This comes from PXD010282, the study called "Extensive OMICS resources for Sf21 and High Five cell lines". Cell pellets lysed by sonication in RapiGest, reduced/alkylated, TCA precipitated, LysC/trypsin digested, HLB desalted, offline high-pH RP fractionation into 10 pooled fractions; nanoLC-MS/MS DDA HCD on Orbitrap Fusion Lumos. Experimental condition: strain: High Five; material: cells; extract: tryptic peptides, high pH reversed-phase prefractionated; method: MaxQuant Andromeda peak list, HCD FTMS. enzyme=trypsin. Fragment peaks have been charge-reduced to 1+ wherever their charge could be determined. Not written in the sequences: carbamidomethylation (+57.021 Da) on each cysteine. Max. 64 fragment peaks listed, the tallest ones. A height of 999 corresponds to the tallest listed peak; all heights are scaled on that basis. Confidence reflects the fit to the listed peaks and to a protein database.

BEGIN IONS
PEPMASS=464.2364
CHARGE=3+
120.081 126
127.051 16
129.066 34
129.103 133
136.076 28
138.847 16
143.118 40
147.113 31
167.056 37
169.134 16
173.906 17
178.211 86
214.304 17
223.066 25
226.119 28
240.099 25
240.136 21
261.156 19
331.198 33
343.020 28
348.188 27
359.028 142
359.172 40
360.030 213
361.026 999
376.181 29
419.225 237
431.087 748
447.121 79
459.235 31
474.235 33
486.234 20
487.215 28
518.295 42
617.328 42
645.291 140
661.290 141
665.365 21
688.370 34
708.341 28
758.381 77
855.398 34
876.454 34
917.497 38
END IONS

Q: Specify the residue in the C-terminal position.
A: Residue: lysine (K).

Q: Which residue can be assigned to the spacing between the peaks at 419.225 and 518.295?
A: Peak-to-peak difference 99.070; matches valine (V), residue mass 99.068.

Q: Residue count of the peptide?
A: 12 residues.

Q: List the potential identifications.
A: EQEKPNFVASNK
Match confidence: 0.99
Other possibilities: -

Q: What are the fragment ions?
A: F immonium 120.081, y1-H2O 129.103, y1 147.113, b2-H2O 240.099, y2 261.156, y3 348.188, y4 419.225, y5 518.295, y6 665.365, b7-H2O 855.398, y8 876.454

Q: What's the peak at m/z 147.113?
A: The annotation at m/z 147.113 is y1, which stands for the last residue (K), charge 1+.

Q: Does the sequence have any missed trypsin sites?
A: None were missed.

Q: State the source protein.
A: Eukaryotic translation initiation factor 4B (LOC113503740, A0A7E5WMP7, Trichoplusia ni), residues 562 to 573.

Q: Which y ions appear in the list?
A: y1, y2, y3, y4, y5, y6 and y8.